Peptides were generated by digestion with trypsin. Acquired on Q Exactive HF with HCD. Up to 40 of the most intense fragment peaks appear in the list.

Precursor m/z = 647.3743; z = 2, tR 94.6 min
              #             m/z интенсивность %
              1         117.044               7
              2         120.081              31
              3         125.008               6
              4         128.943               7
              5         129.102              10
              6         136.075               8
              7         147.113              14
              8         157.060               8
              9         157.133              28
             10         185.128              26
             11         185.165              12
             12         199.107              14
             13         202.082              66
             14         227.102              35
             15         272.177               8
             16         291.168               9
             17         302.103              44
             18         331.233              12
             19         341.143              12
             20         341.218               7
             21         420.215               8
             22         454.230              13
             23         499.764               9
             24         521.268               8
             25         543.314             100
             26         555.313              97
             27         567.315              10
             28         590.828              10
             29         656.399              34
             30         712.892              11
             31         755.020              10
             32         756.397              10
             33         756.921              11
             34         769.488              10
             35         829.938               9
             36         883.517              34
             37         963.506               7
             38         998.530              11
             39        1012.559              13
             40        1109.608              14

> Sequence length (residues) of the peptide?
Length: 12 residues.

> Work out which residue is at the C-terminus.
It is lysine (K).

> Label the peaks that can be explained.
y(1)-H2O+: 129.102
y(1)+: 147.113
a(2)+: 157.133
b(2)+: 185.128
int PE-CO: 199.107
int PE: 227.102
y(3)+: 331.233
int PEN: 341.143
int NLI: 341.218
int PENL: 454.230
y(5)+: 543.314
y(10)++: 555.313
int PENLI: 567.315
y(11)++: 590.828
y(6)+: 656.399
y(7)+: 769.488
y(8)+: 883.517
b(9)+: 963.506
y(9)+: 1012.559
y(10)+: 1109.608

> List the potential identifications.
IAPENLIPDALK (near certain, 99%)